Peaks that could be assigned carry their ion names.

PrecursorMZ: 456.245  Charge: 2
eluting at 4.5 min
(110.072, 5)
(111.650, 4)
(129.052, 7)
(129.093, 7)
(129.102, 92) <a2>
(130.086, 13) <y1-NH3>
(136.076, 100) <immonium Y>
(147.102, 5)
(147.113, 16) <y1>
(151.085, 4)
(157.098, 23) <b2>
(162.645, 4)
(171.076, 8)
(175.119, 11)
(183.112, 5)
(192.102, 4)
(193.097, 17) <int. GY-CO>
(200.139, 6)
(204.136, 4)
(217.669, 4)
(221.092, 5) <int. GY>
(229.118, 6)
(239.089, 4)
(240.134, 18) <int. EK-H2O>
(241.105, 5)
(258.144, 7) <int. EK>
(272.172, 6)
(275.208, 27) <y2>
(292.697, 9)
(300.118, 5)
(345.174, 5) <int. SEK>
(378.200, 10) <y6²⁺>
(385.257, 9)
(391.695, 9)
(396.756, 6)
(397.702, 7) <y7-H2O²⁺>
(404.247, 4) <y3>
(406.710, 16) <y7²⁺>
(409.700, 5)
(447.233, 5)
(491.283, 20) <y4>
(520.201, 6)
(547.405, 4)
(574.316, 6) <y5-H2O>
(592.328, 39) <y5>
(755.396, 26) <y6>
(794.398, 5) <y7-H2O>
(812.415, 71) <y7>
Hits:
1. VGYTSEKK (confident, 99%)
Molecular formula: C40H66N10O14
Share of listed intensity explained: 77%
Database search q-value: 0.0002
Source protein: Complement factor H (LOC106595673, A0ABM3CBC1)
Position in protein: 550-557
Measured neutral mass: 910.475 Da
Order taken from the database: none

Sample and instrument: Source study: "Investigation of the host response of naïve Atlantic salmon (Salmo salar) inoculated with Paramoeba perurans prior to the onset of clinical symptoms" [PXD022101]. Sample: Salmo salar. The sample: material: blood serum. Enzymatic digestion was performed using trypsin. MS2 spectra: HCD, acquired on Q Exactive.